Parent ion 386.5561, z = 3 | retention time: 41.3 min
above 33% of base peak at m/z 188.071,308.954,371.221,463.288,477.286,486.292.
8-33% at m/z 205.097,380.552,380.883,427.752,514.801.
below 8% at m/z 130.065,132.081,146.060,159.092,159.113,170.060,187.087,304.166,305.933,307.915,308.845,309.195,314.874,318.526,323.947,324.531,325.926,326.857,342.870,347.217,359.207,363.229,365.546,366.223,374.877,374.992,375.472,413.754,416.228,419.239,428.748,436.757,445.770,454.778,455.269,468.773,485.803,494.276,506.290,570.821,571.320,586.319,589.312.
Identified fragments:
| m/z | ion |
|---|---|
| 205.097 | y1 |
| 304.166 | y2 |
| 589.312 | y4 |
| 359.207 | y5++ |
| 416.228 | y6++ |
| 494.276 | y7++ |
| 363.229 | b6++ |
| 427.752 | b7++ |
| 477.286 | b8++ |
| 187.087 | y1-H2O |
| 419.239 | b7-NH3++ |
| 468.773 | b8-NH3++ |
| 380.552 | parent-H2O+++ |
| 380.883 | parent-NH3+++ |
| 159.092 | W immonium |
What it could be:
  GLRNKREVW - near certain, 99%
Modified residues: none; Theoretical neutral mass: 1156.6465 Da; Explained intensity: 40%; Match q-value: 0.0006; Species: Homo sapiens; Precursor neutral mass: 1156.646 Da; Stretches of unproven order: G1-L2

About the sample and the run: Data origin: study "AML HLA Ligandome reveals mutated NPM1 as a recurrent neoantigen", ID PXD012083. Organism of origin: Homo sapiens. Recorded for this sample: material: peripheral blood mononuclear cells; clinical group: acute myeloid leukemia; extract: HLA-bound peptides (immunoprecipitation). No protease was added before measurement. Which fragmentation method? CID.